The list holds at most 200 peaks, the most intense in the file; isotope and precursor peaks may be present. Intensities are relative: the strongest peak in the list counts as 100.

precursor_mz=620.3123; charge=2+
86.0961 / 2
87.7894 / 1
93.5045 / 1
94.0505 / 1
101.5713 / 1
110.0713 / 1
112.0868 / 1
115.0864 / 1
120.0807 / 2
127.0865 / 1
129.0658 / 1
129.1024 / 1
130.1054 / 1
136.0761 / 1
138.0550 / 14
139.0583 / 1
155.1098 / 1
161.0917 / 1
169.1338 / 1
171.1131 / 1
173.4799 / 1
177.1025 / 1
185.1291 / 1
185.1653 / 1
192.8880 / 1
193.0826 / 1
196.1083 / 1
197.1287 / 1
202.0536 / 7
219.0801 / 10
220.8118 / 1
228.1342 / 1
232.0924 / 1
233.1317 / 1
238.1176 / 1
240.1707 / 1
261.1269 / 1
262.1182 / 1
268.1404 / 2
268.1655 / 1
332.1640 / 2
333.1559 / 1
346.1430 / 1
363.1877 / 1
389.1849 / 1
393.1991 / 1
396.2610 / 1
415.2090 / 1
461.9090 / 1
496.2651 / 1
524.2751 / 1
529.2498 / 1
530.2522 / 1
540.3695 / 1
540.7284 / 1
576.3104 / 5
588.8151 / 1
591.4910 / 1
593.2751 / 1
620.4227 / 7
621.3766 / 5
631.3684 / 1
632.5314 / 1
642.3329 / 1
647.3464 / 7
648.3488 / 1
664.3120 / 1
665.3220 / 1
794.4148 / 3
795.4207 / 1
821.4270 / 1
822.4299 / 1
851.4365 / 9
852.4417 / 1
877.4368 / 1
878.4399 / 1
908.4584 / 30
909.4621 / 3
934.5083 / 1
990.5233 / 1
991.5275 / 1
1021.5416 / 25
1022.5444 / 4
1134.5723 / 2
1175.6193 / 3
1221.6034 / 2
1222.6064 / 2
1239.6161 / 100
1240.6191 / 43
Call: AM(ox)IGGFAGRIGSS
Probability: 0.99
Modified residues: oxidation on M2
Chemical formula: C52H86N16O17S
Theoretical neutral mass: 1238.6078 Da
Precursor error: +1.8 ppm
Organism: Homo sapiens
Measured neutral mass: 1238.610 Da
Explained peaks: {"86.0961": "immonium L/I", "112.0868": "immonium R-NH3", "120.0807": "immonium F", "129.0658": "int. AG", "171.1131": "int. IG", "193.0826": "y2", "219.0801": "b2", "228.1342": "int. IGG", "232.0924": "y3-H2O", "233.1317": "int. M(ox)I-CO", "261.1269": "int. M(ox)I", "262.1182": "int. GGF", "268.1655": "b3-CH4SO", "332.1640": "b3", "333.1559": "int. GGFA", "363.1877": "y4", "389.1849": "b4", "524.2751": "b11(2+)", "576.3104": "y6", "593.2751": "b6", "647.3464": "y7", "648.3488": "y7 isotope", "664.3120": "b7", "794.4148": "y8", "795.4207": "y8 isotope", "851.4365": "y9", "852.4417": "y9 isotope", "877.4368": "b9", "878.4399": "b9 isotope", "908.4584": "y10", "909.4621": "y10 isotope", "990.5233": "b10", "991.5275": "b10 isotope", "1021.5416": "y11", "1022.5444": "y11 isotope", "1134.5723": "b12", "1239.6161": "p", "1240.6191": "p isotope"}

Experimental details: The sample was taken from Homo sapiens. Sample details: run type: fraction series; strain: SK-N-MC expressing HLA-A*02:01; material: cells; health: Ewing sarcoma; treatment: untreated; extract: HLA class I peptides (bb7.2 immunoprecipitation); fraction: 10. Protease: none. The mass spectrometer used for acquisition was Orbitrap Fusion.